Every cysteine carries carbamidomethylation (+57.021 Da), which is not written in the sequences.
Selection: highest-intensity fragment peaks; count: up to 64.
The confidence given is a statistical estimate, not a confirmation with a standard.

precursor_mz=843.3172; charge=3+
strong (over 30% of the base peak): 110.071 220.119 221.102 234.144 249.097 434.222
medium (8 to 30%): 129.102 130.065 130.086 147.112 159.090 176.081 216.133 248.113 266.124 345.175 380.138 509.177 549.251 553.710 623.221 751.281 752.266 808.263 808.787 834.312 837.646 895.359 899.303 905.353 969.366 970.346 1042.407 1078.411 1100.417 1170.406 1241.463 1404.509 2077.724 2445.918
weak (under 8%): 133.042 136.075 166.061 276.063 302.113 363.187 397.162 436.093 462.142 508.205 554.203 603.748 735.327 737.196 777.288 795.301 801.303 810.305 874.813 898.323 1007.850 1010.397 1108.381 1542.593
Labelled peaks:
147.112 → y1
234.144 → y2
363.187 → y3
434.222 → y4
549.251 → y5
735.327 → y6
895.359 → y7
1010.397 → y8
1170.406 → y9
1241.463 → y10
1404.509 → y11
266.124 → b2
397.162 → b3
129.102 → y1-H2O
130.086 → y1-NH3
216.133 → y2-H2O
345.175 → y3-H2O
248.113 → b2-H2O
249.097 → b2-NH3
380.138 → b3-NH3
509.177 → b4-NH3
623.221 → b5-NH3
751.281 → b6-H2O
752.266 → b6-NH3
898.323 → b7-H2O
899.303 → b7-NH3
969.366 → b8-H2O
970.346 → b8-NH3
553.710 → b9-H2O^2
554.203 → b9-NH3^2
808.787 → b13-NH3^2
837.646 → parent-NH3^3
276.063 → internal CD
302.113 → internal WD
436.093 → internal CDC
462.142 → internal DCW
110.071 → H immonium
133.042 → C(cam) immonium
136.075 → Y immonium
159.090 → W immonium
Call: QHMENEM[Oxidation]AHYACDCWDAESK, probability 99%
Modified residues: oxidation on M7; Elemental formula: C102H146N30O38S4; Theoretical neutral mass: 2526.9297 Da; Share of listed intensity explained: 70%; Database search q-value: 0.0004; Observed mass: 2526.930 Da; Stretches of unproven order: Q1-H2, E4-H9

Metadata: Deep-scale proteomes of cell line models used in SARS-CoV-2 research (Calu-3, Caco-2, ACE2-transfected A549, Vero E6) and proteome changes upon viral infection of Vero E6 cells, reanalysed here. enzyme=trypsin. Spectra from Orbitrap Fusion Lumos.